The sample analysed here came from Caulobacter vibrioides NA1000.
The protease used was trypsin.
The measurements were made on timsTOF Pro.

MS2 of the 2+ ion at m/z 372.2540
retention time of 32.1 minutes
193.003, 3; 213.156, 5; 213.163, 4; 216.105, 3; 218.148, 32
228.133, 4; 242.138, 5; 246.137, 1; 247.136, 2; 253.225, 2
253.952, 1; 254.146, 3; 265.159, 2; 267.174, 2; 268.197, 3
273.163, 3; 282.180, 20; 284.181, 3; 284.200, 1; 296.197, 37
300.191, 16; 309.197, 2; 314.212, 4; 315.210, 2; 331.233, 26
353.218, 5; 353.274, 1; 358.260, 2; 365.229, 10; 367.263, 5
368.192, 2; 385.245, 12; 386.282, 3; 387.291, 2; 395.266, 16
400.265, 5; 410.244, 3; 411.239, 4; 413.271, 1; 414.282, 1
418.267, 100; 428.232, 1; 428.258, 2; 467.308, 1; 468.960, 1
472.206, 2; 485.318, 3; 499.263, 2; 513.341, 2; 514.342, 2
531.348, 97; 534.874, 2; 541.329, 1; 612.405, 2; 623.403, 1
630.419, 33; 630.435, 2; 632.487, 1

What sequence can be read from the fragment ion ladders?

The uncharged mass of the precursor at m/z 372.2540 (2+) is 742.493 Da.

y-ion ladder, read starting at the C-terminus, from H2O plus a proton (19.018):
y2 218.148: +199.130 = a gap (could be A + K, in either order)
y3 331.233: +113.085 = L/I
y4 418.267: +87.034 = S
y5 531.348: +113.081 = L/I
y6 630.419: +99.071 = V
Gap between the last y ion and the whole peptide (MH+): 113.08 = L/I

For the b series, read from the N-terminus and start from a proton (1.007):
b2 213.163: +212.156 = a gap (could be L/I + V, in either order)
b4 413.271: +200.108 = a gap (could be L/I + S, or T + V, in either order)
Delta (MH+ - H2O - last b): 312.22 = a gap consistent with R + R

Together the steps give LVLSL{199.130}, with each open stretch written as its mass. Each L may be isoleucine.

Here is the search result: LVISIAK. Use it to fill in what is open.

- AK: calculated 199.132, observed 199.130
The whole peptide comes to 742.495 Da, against 742.493 measured.

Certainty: 99%
Peak assignments:
- 418.267: y4+
- 531.348: y5+
- 630.419: y6+
- 218.148: y2+
- 331.233: y3+
- 282.180: int VIS-H2O
- 395.266: b4-H2O+
- 300.191: int VIS
- 385.245: int ISIA
- 314.212: y3-NH3+
- 213.163: b2+
- 513.341: y5-H2O+
- 612.405: y6-H2O+
- 413.271: b4+